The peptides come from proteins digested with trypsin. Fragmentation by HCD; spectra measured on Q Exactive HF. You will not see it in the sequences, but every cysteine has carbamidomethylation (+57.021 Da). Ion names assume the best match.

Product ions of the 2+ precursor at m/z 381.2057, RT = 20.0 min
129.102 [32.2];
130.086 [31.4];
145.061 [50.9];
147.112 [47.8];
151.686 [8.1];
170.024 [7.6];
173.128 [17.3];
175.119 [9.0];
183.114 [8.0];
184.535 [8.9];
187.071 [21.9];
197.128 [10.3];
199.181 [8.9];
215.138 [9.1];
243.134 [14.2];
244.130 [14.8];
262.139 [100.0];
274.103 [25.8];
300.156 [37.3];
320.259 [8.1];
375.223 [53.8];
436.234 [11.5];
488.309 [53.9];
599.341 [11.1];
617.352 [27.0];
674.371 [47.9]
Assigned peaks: 262.139 -> y2; 488.309 -> y4; 375.223 -> y3; 145.061 -> b2; 674.371 -> y6; 147.112 -> y1; 300.156 -> int. GEL; 129.102 -> y1-H2O; 130.086 -> y1-NH3; 617.352 -> y5; 274.103 -> b3; 187.071 -> int. GE; 244.130 -> y2-H2O; 243.134 -> int. EL; 599.341 -> y5-H2O; 215.138 -> int. EL-CO
Best match: SGELLDK
Conf.: 99%
Competing matches: none in contention
Mods: none
Formula: C32H56N8O13
Intensity explained: 86%
Precursor neutral mass: 760.397 Da
Stretches of unproven order: none